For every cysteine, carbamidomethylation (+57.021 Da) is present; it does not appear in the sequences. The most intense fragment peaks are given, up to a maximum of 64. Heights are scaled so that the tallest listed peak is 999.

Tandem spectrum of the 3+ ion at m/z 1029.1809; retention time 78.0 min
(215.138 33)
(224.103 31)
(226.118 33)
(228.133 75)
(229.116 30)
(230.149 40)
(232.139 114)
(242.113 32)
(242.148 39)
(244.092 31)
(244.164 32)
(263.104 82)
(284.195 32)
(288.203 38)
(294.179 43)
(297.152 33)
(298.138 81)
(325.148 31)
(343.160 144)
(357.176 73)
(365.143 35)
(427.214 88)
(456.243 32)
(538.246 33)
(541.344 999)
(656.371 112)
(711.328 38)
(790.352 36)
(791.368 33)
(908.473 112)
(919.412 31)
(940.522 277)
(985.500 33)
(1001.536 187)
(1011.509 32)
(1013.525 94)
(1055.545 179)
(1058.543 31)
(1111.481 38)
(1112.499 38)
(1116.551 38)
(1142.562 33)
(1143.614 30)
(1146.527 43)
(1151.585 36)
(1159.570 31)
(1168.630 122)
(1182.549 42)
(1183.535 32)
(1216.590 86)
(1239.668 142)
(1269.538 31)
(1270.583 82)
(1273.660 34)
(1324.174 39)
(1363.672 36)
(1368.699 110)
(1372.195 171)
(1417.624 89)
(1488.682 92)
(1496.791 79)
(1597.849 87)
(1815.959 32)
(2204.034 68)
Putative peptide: GSPTPTLDEYAENITKEAIDGNLDPVIGR - good
PTMs: none
Calculated mass: 3084.5251 Da
Error: -1.4 ppm
Matched intensity: 62%
Backbone bonds with an ion: 13 of 28
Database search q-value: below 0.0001
Protein match: ATP-dependent clp protease ATP-binding subunit (clpC, A0A6B9XNB8)
Location: 167-195
Explained peaks:
* 232.139 = y2
* 541.344 = y5
* 656.371 = y6
* 940.522 = y9
* 1055.545 = y10
* 1168.630 = y11
* 1239.668 = y12
* 1368.699 = y13
* 1496.791 = y14
* 1597.849 = y15
* 1216.590 = y22 2+
* 1372.195 = y25 2+
* 242.113 = b3
* 343.160 = b4
* 1488.682 = b14
* 1363.672 = y25-NH3 2+
* 224.103 = b3-H2O
* 325.148 = b4-H2O
* 215.138 = internal TL
* 228.133 = internal NI
* 229.116 = internal LD
* 230.149 = internal TK
* 244.092 = internal EN
* 427.214 = internal PTLD
Probably co-isolated: AIGDVLAFSAGDEVSFGGESK (2+, m/z 1028.50): b3 242.148, b4 357.176, b5 456.243, y7 711.328, y11 1111.481

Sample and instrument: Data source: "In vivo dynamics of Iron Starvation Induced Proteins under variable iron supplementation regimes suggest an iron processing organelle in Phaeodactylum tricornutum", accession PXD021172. This sample is of Phaeodactylum tricornutum origin. Sample details: material: cells. Enzymatic digestion was performed using trypsin. Measurements were performed with Q Exactive Plus as the instrument.